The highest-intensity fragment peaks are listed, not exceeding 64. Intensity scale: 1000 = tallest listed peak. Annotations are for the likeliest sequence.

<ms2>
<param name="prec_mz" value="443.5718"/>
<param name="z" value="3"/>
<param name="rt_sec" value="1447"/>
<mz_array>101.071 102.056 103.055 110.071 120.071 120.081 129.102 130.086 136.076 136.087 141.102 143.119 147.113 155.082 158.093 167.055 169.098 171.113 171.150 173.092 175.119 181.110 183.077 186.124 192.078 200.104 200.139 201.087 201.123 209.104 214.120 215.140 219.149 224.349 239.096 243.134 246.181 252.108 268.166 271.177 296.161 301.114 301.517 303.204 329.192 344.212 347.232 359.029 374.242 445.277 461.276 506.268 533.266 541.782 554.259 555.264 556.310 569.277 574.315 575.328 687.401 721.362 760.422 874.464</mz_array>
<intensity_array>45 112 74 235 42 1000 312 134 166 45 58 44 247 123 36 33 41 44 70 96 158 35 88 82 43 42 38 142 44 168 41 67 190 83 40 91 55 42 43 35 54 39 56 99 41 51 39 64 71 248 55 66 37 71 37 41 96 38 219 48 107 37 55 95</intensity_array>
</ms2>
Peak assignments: {"102.056": "immonium E", "110.071": "immonium H", "120.081": "immonium F", "129.102": "y1-H2O", "130.086": "y1-NH3", "147.113": "y1", "219.149": "a2", "246.181": "y2", "301.114": "internal NGE", "347.232": "y3", "461.276": "y4", "506.268": "y9^2+", "533.266": "b10-H2O^2+", "541.782": "y10^2+", "569.277": "b5", "760.422": "y7", "874.464": "y8"}
ID: FVAHNGEINTVK [0.99]
Modified residues: none
Elemental formula: C59H93N17O18
Error: +3.8 ppm
Share of listed intensity explained: 44%
Cleavages seen: 8 of 11
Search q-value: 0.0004
Protein's organism: Streptomyces peucetius
Order taken from the database: F1-V2, G6-I8

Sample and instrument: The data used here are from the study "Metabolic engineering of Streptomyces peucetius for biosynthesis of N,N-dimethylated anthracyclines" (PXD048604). Sample species: Streptomyces peucetius subsp. caesius. Peptides were produced with trypsin as the protease. These are HCD spectra acquired on Q Exactive HF.